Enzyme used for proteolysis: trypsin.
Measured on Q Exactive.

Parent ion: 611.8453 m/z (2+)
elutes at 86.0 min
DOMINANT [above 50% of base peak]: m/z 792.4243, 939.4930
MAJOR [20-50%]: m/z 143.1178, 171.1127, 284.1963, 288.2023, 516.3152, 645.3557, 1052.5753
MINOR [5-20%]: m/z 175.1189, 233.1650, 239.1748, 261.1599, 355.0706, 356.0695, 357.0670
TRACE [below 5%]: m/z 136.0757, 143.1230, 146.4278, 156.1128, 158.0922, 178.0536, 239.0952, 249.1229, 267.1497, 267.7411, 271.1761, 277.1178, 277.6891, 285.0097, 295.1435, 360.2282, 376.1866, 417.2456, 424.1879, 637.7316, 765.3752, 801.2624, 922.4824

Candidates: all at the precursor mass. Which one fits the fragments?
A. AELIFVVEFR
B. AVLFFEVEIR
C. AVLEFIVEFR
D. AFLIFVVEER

Answer: B

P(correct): 0.99
Fragment matches:
143.12: a2
158.09: y1-NH3
171.11: b2
175.12: y1
233.17: LF-CO internal
249.12: FE-CO internal
261.16: LF internal
267.15: FF-CO internal
271.18: y2-NH3
277.12: FE internal
284.20: b3
288.20: y2
295.14: FF internal
360.23: VLF internal
376.19: FEV internal
417.25: y3
424.19: FFE internal
516.32: y4
645.36: y5
792.42: y6
939.49: y7
1052.58: y8